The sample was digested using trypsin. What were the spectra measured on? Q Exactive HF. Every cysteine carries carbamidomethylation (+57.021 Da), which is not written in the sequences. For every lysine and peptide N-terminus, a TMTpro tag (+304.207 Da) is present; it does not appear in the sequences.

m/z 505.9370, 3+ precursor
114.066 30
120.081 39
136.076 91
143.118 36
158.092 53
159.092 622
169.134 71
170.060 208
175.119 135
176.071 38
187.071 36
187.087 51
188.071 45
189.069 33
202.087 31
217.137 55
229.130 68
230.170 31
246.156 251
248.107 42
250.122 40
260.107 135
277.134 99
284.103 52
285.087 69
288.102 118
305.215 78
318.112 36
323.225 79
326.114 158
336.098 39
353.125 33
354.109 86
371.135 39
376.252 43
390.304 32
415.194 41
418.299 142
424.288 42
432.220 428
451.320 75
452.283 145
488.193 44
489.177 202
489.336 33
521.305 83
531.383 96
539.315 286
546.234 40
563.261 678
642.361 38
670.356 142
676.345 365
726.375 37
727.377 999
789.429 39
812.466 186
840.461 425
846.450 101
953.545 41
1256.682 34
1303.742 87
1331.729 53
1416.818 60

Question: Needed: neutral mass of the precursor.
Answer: The value is 1514.789 Da, the product of (m/z − 1.00728) and 3.

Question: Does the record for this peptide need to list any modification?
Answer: Negative.

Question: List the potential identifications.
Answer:
- FSMGLLMGEAR	secure, 99%

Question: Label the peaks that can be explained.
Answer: 175.12 -> y_1; 246.16 -> y_2; 432.22 -> y_4; 563.26 -> y_5; 676.35 -> y_6; 789.43 -> y_7; 846.45 -> y_8; 452.28 -> b_1; 539.32 -> b_2; 670.36 -> b_3; 727.38 -> b_4; 840.46 -> b_5; 953.55 -> b_6; 158.09 -> y_1-17; 229.13 -> y_2-17; 415.19 -> y_4-17; 546.23 -> y_5-17; 521.31 -> b_2-18; 424.29 -> a_1; 642.36 -> a_3; 812.47 -> a_5; 187.07 -> int GE; 189.07 -> int MG; 318.11 -> int MGE; 120.08 -> F immonium; 305.22 -> cleaved tag